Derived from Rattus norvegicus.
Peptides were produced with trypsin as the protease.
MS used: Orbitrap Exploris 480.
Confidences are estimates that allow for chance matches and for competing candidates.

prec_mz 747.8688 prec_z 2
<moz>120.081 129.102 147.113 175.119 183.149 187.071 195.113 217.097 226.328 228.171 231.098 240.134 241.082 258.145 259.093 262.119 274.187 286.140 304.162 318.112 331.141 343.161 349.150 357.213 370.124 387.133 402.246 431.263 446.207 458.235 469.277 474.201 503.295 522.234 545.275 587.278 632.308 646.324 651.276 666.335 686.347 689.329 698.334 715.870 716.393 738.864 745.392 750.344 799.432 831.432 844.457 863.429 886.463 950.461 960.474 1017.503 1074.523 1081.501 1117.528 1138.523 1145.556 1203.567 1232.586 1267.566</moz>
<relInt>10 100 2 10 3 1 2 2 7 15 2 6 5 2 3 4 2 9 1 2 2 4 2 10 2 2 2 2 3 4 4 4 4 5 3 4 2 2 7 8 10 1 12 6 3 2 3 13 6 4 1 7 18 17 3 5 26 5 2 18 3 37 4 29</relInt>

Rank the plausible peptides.
1) VKEGMSIVEAM[Oxidation]ER [very high]

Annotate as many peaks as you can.
175.119 y1 | 228.171 b2 | 304.162 y2 | 318.112 int(EGM) | 357.213 b3 | 446.207 int(KEGM) | 458.235 y4-64 | 522.234 y4 | 545.275 b5 | 587.278 y5-64 | 632.308 b6 | 651.276 y5 | 666.335 y12-64^2 | 686.347 y6-64 | 689.329 y12-18^2 | 698.334 y12^2 | 715.870 p-64^2 | 738.864 p-18^2 | 745.392 b7 | 750.344 y6 | 799.432 y7-64 | 844.457 b8 | 863.429 y7 | 886.463 y8-64 | 950.461 y8 | 1017.503 y9-64 | 1081.501 y9 | 1138.523 y10 | 1203.567 y11-64 | 1267.566 y11
Probably mixed in: FNSANEDNVTQVR (2+), giving 262.119 b2 | 274.187 y2 | 349.150 b3 | 402.246 y3 | 503.295 y4 | 831.432 y7 | 960.474 y8 | 1074.523 y9 | 1145.556 y10 | 1232.586 y11